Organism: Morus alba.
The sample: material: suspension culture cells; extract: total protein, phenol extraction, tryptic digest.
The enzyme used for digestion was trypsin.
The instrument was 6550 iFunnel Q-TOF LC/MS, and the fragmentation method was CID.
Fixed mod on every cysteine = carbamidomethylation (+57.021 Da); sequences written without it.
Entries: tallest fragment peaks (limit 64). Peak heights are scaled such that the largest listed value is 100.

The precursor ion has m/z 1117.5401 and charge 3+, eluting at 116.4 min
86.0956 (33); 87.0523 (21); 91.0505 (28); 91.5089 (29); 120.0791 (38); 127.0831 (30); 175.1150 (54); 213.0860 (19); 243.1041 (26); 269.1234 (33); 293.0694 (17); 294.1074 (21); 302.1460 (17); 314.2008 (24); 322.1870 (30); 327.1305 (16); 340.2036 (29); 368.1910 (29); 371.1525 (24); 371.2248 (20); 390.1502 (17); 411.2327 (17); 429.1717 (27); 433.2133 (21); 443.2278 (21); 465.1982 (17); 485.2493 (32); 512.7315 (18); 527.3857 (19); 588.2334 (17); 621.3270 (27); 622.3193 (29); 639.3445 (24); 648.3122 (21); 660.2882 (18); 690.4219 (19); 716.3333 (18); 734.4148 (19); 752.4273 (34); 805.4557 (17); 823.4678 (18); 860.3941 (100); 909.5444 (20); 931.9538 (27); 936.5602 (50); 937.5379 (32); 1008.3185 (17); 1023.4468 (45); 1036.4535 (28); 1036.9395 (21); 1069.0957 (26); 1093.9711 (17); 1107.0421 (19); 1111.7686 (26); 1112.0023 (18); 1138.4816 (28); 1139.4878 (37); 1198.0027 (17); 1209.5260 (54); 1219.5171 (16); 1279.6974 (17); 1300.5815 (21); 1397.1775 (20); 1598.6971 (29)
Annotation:
ion	m/z
imm(L/I)	86.10
imm(F)	120.08
int. PD	213.09
b4	269.12
y2	322.19
int. YY	327.13
b5	368.19
int. NQAD	429.17
y3	485.25
b8-H2O	621.33
b8	639.34
y4	648.31
y10-H2O++	660.29
b9-H2O	734.41
b9	752.43
b10-H2O	805.46
b10	823.47
y6	860.39
b11	936.56
y7	1023.45
y16++	1036.45
y8	1138.48
y8 M+1	1139.49
y9	1209.53
b15	1279.70
y12	1598.70
Putative peptide: GGPGVASILAIGTANPDNFFNQADYPDYYFR [fairly confident, 90%]
Modified residues: none | Molecular formula: C154H216N38O47 | Calculated monoisotopic mass: 3349.5680 Da | Error: +9.1 ppm | Explained intensity: 49% | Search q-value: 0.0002 | Precursor neutral mass: 3349.598 Da